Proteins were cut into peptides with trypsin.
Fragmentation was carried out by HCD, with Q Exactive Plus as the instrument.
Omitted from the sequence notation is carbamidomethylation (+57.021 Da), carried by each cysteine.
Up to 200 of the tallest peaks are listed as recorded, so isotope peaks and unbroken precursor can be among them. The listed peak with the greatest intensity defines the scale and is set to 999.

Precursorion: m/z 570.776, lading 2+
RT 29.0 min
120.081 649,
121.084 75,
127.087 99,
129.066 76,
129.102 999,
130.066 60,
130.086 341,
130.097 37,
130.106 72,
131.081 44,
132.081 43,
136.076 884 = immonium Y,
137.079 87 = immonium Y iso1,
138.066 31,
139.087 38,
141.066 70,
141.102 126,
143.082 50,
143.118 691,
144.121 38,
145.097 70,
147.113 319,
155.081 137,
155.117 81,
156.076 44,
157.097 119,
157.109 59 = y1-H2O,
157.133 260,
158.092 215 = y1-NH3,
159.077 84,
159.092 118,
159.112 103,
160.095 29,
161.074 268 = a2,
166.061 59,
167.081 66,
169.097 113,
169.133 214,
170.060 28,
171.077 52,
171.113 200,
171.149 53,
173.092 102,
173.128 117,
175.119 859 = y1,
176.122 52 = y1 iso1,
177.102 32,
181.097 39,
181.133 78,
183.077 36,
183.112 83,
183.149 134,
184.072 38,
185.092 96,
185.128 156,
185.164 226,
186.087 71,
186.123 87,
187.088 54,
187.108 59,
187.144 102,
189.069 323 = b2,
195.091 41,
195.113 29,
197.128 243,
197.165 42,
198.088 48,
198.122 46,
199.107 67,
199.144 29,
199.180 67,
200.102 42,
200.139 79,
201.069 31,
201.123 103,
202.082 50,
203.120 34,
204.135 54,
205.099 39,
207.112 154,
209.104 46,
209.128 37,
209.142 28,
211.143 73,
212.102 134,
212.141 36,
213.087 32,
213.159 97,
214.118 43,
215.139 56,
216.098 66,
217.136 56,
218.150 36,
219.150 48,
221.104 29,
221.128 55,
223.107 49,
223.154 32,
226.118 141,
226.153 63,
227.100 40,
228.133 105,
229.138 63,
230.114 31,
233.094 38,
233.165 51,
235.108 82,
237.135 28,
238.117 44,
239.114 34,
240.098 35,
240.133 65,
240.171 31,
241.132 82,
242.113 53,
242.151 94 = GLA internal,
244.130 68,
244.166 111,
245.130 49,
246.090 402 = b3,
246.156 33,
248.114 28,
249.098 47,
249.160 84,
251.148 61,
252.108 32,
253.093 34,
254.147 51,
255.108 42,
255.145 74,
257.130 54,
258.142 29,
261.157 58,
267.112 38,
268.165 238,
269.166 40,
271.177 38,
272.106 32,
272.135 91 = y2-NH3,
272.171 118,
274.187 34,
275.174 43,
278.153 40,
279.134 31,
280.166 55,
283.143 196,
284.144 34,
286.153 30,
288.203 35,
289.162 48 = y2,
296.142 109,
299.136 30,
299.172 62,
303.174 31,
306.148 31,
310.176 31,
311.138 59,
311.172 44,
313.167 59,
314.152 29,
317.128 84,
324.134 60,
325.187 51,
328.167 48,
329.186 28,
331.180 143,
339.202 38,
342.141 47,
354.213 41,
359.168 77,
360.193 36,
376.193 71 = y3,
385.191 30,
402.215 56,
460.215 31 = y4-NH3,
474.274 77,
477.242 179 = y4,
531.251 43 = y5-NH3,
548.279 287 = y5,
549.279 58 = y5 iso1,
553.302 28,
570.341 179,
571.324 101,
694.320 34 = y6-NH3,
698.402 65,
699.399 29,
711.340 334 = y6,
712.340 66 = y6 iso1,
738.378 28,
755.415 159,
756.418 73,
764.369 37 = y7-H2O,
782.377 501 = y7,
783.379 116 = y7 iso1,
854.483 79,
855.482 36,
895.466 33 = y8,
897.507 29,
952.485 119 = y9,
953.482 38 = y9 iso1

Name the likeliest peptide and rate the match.
  GMGLAYATSNR: 99%

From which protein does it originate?
Aldehyde ferredoxin oxidoreductase (E4Q23_13555, A0ABX1TWN7, Candidatus Accumulibacter), residues 450 to 460; number of other genes with the same peptide: 2.

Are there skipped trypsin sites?
None were missed.

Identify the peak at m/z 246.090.
What appears at m/z 246.090 is b3, namely the first 3 residues (GMG), charge 1+.

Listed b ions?
b2 and b3.